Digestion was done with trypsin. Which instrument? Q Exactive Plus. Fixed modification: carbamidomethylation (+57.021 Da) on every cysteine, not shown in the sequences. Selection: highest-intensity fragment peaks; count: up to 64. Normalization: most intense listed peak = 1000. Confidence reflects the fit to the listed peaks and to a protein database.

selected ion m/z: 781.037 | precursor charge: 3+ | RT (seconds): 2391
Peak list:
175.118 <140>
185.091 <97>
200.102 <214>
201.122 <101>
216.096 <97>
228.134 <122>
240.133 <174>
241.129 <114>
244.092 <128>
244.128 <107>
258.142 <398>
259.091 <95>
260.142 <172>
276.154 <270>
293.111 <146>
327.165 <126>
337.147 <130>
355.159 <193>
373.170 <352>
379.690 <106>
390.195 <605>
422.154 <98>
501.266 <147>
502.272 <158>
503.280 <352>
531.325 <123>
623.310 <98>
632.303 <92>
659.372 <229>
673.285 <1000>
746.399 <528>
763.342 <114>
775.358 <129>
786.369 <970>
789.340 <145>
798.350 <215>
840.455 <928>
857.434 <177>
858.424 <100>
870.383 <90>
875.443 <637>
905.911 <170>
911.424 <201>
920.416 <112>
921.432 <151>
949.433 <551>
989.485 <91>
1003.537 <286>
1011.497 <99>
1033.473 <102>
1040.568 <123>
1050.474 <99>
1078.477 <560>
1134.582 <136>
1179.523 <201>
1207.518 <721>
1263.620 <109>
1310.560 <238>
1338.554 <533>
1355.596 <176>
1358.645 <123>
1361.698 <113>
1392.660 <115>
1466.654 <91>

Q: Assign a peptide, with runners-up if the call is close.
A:
1. TREGNDLYEEMKESGVINEK (99%)

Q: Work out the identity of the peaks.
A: 276.154 [y2], 390.195 [y3], 503.280 [y4], 659.372 [y6], 746.399 [y7], 875.443 [y8], 1003.537 [y9], 502.272 [y9++], 1134.582 [y10], 1263.620 [y11], 1392.660 [y12], 673.285 [b6], 337.147 [b6++], 786.369 [b7], 949.433 [b8], 1078.477 [b9], 1207.518 [b10], 1338.554 [b11], 1466.654 [b12], 798.350 [b13++], 870.383 [b15++], 1033.473 [b18++], 258.142 [y2-H2O], 373.170 [y3-NH3], 857.434 [y8-H2O], 858.424 [y8-NH3], 623.310 [y11-H2O++], 241.129 [b2-NH3], 789.340 [b13-H2O++], 921.432 [a8], 1050.474 [a9], 1179.523 [a10], 1310.560 [a11], 775.358 [parent-NH3+++], 216.096 [internal NE-CO], 228.134 [internal IN], 244.092 [internal NE], 244.128 [internal SGV], 259.091 [internal EE], 260.142 [internal MK], 293.111 [internal YE], 422.154 [internal YEE]